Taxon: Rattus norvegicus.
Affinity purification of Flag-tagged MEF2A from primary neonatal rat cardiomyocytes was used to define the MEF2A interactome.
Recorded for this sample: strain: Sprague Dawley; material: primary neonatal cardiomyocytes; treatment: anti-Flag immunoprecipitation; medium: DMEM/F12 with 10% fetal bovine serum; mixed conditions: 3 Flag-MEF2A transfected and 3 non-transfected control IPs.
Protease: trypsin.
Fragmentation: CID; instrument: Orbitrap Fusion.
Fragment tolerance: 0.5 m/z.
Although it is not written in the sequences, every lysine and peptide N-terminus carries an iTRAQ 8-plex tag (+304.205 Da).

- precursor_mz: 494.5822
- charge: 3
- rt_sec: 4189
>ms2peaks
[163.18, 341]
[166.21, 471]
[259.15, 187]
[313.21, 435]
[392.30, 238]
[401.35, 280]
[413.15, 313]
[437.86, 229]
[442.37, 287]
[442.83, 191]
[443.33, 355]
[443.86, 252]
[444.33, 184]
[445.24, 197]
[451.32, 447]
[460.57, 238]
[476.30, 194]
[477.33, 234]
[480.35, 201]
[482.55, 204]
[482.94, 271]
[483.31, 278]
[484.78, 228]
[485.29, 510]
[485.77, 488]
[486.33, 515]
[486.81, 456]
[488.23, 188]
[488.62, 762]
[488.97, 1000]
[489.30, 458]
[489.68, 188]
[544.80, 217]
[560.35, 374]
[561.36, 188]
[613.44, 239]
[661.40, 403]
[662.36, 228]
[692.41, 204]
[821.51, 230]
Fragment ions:
413.15,y3 +HTR
560.35,y4 +F
661.40,y5 +T
392.30,b1 +S
692.41,b3 +WN
821.51,b4 +E
259.15,y2-NH3
443.86,y7-H2O++
488.97,precursor-H2O+++
662.36,y5 iso1
Match: SWNETFHTR
Confidence: confident, 98%
PTMs: only the fixed ones | Chemical formula: C59[13C]7H96N19[15N]O19 | Monoisotopic mass: 1480.7366 Da | Residues whose order the peaks leave open: W2-N3, H7-R9